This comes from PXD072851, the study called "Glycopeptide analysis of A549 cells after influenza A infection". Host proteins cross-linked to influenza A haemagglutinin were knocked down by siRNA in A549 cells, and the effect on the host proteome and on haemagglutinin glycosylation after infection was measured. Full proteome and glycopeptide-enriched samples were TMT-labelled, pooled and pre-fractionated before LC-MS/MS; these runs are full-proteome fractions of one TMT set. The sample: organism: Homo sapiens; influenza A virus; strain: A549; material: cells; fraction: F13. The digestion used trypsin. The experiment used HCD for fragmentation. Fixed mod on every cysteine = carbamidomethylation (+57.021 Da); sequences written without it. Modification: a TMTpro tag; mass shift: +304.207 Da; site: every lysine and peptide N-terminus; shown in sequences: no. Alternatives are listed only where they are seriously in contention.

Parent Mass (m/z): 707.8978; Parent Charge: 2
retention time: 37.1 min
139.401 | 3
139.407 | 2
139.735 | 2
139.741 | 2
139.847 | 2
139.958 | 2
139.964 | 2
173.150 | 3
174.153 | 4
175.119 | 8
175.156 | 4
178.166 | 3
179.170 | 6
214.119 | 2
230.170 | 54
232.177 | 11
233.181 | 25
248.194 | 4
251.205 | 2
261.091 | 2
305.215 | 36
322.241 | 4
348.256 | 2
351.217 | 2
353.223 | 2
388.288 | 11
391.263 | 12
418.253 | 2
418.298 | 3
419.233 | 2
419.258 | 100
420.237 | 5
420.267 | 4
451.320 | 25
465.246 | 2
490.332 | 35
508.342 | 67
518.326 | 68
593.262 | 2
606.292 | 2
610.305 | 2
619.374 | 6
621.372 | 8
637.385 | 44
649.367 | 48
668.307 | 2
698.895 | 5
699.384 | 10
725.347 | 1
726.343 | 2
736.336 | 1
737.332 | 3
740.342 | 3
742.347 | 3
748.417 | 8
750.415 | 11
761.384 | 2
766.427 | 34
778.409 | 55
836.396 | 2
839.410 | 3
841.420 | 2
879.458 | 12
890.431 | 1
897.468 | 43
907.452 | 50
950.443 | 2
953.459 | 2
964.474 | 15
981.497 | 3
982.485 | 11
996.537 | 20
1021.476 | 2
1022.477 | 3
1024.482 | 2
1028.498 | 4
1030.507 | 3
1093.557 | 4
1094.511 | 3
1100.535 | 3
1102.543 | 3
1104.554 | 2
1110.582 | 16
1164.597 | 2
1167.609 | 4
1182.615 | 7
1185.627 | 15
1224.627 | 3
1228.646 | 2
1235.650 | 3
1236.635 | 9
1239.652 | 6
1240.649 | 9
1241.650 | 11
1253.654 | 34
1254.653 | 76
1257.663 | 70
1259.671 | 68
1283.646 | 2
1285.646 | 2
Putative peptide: NVMEEGK
Chance of being right: 99%
Mods: only the fixed ones
Monoisotopic mass: 1413.7783 Da
Mass error: +1.9 ppm
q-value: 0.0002
Species: Homo sapiens
Observed mass: 1413.781 Da
Order taken from the database: none
Ions assigned:
  419.26 b1
  518.33 b2
  508.34 y2
  778.41 b4
  907.45 b5
  649.37 b3
  637.39 y3
  897.47 y5
  305.22 tag ion
  490.33 a2
  766.43 y4
  451.32 y1
  996.54 y6
  964.47 b6
  391.26 a1
  879.46 y5-H2O
  750.42 a4
  699.38 p-NH3^2+
  621.37 a3
  748.42 y4-H2O
  619.37 y3-H2O
  698.90 p-H2O^2+
  761.38 b4-NH3
  261.09 internal ME
  890.43 b5-NH3